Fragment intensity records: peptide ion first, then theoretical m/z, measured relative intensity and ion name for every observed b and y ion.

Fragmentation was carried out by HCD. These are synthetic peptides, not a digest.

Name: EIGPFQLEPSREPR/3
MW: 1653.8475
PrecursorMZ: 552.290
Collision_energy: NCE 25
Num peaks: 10
243.13 5 b2+
272.17 11 y2+
371.20 13 y6++
435.73 14 y7++
492.27 30 y8++
556.30 31 y9++
629.83 21 y10++
678.36 19 y11++
706.87 100 y12++
763.41 1 y13++

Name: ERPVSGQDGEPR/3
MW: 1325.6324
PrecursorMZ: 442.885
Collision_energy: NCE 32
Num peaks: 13
175.12 14 y1+
272.17 100 y2+
286.15 18 b2+
383.20 5 b3+
401.21 5 y3+
458.24 55 y4+
482.27 27 b4+
569.30 18 b5+
573.26 58 y5+
626.33 26 b6+
701.32 5 y6+
754.38 5 b7+
758.34 4 y7+

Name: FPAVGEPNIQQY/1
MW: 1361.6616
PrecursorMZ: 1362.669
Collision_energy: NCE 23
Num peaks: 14
438.20 3 y3+
551.28 1 y4+
601.30 9 b6+
698.35 1 b7+
762.38 100 y6+
812.39 7 b8+
891.42 5 y7+
925.48 43 b9+
948.44 22 y8+
1047.51 12 y9+
1053.54 29 b10+
1118.55 11 y10+
1181.59 33 b11+
1215.60 5 y11+

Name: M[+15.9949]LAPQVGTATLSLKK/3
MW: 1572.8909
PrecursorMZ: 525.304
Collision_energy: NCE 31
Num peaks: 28
147.11 8 y1+
261.13 44 b2+
275.21 8 y2+
294.71 3 y5++
332.16 46 b3+
345.23 5 y6++
380.75 7 y7++
388.29 4 y3+
429.22 2 b4+
431.27 4 y8++
459.78 11 y9++
475.32 19 y4+
509.32 3 y10++
557.28 30 b5+
573.35 5 y11++
588.41 17 y5+
621.87 100 y12++
656.34 6 b6+
657.39 48 y13++
689.46 34 y6+
713.37 6 b7+
713.94 3 y14++
760.49 23 y7+
814.41 2 b8+
861.54 18 y8+
918.56 47 y9+
1017.63 25 y10+
1145.69 3 y11+

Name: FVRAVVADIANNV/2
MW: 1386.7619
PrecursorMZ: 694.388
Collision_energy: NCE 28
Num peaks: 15
232.13 31 y2+
346.17 15 y3+
417.21 13 y4+
429.75 27 b8++
486.29 19 b9++
521.81 17 b10++
573.35 17 b5+
578.83 14 b11++
635.85 24 b12++
672.42 25 b6+
743.46 22 b7+
858.48 100 b8+
971.57 59 b9+
1042.60 47 b10+
1156.65 31 b11+

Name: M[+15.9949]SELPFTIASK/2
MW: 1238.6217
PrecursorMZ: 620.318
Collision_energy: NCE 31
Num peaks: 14
147.11 19 y1+
234.14 8 y2+
235.07 45 b2+
305.18 15 y3+
364.12 44 b3+
382.22 14 y7++
418.27 7 y4+
477.20 6 b4+
519.31 10 y5+
666.38 8 y6+
763.43 100 y7+
876.52 21 y8+
1005.56 16 y9+
1092.59 11 y10+

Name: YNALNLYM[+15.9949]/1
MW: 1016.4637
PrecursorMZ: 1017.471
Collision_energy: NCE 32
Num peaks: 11
166.05 44 y1+
278.11 78 b2+
329.12 90 y2+
349.15 100 b3+
442.20 12 y3+
462.23 22 b4+
556.24 8 y4+
576.28 28 b5+
669.33 2 y5+
689.36 30 b6+
852.43 3 b7+

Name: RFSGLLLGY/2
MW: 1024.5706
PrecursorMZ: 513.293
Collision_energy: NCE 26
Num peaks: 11
182.08 47 y1+
239.10 83 y2+
337.70 5 b6++
352.19 16 y3+
394.24 7 b7++
422.76 5 b8++
465.27 2 y4+
561.31 19 b5+
674.40 89 b6+
787.48 100 b7+
844.50 49 b8+

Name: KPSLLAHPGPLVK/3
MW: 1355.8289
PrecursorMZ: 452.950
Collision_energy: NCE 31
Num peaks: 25
147.11 31 y1+
157.10 4 b3++
226.15 6 b2+
246.18 7 y2+
305.70 25 y6++
374.23 12 y7++
409.75 1 y8++
426.27 2 b4+
451.27 12 b9++
456.32 10 y4+
466.29 4 y9++
499.79 2 b10++
513.34 14 y5+
522.83 7 y10++
539.36 3 b5+
556.33 15 b11++
566.35 14 y11++
605.87 6 b12++
610.39 100 y6+
614.87 43 y12++
747.45 21 y7+
818.49 11 y8+
931.57 7 y9+
1044.66 3 y10+
1131.69 3 y11+

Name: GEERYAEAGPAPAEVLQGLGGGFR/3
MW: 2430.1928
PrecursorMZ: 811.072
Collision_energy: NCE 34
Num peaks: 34
175.12 16 y1+
187.07 3 b2+
322.19 3 y2+
379.21 7 y3+
436.23 11 y4+
453.70 3 b8++
472.22 6 b4+
482.21 2 b9++
493.25 55 y5+
530.74 10 b10++
566.26 7 b11++
606.34 18 y6+
614.78 4 b12++
635.28 2 b5+
650.30 6 b13++
650.85 8 y13++
663.36 100 y7+
706.32 8 b6+
714.82 4 b14++
764.36 2 b15++
791.42 68 y8+
835.36 23 b7+
904.50 69 y9+
906.40 12 b8+
963.42 52 b9+
1003.57 32 y10+
1060.47 5 b10+
1131.51 88 b11+
1203.65 13 y12+
1299.60 4 b13+
1300.70 50 y13+
1371.74 4 y14+
1428.64 13 b14+
1527.71 3 b15+

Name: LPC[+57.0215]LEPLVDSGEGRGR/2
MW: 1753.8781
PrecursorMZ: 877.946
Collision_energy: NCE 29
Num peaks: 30
175.12 6 y1+
211.14 10 b2+
232.14 8 y2+
371.17 32 b3+
388.24 1 y3+
445.26 16 y4+
484.26 14 b4+
571.80 42 y11++
574.31 2 y5+
613.30 50 b5+
631.33 3 y6+
636.32 5 y12++
692.86 5 y13++
710.35 2 b6+
718.36 100 y7+
772.88 24 y14++
821.40 45 y15++
823.44 20 b7+
833.39 8 y8+
922.51 4 b8+
932.45 4 y9+
1037.53 38 b9+
1124.57 9 b10+
1142.59 39 y11+
1271.63 7 y12+
1310.63 4 b12+
1384.72 3 y13+
1523.75 2 b14+
1544.75 3 y14+
1580.77 2 b15+